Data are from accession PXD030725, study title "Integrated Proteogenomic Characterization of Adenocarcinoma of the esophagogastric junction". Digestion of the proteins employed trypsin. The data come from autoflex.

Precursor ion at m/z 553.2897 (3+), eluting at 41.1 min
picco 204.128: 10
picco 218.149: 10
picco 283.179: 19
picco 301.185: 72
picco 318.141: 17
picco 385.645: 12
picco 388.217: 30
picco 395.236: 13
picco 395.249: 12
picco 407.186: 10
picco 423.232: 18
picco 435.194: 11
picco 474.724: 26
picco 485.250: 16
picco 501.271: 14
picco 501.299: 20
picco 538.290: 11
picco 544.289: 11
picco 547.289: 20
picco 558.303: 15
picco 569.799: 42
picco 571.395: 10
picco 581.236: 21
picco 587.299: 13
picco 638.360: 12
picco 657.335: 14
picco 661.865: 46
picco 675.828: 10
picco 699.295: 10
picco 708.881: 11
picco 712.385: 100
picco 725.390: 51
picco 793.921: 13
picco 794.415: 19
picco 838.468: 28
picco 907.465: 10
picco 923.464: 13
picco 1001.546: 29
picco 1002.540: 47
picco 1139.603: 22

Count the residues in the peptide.
Peptide length = 15 residues.

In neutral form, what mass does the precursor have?
With 1.00728 as the proton mass, (m/z − 1.00728) × 3 = 1656.847 Da.

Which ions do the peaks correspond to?
y3	301.185
b3-18	318.141
y4	388.217
b4	407.186
int TALH	423.232
int ALHY	485.250
y9^2+	501.271
y5	501.299
precursor-18^3+	547.289
y10^2+	569.799
y6	638.360
b6	657.335
y12^2+	661.865
y13^2+	712.385
y7	725.390
y14^2+	793.921
y8	838.468
y9	1001.546

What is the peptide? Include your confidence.
AYTALHYLSHLSPGK (confidence 99%)

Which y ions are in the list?
y3, y4, y5, y6, y7, y8, y9, y10, y12, y13 and y14.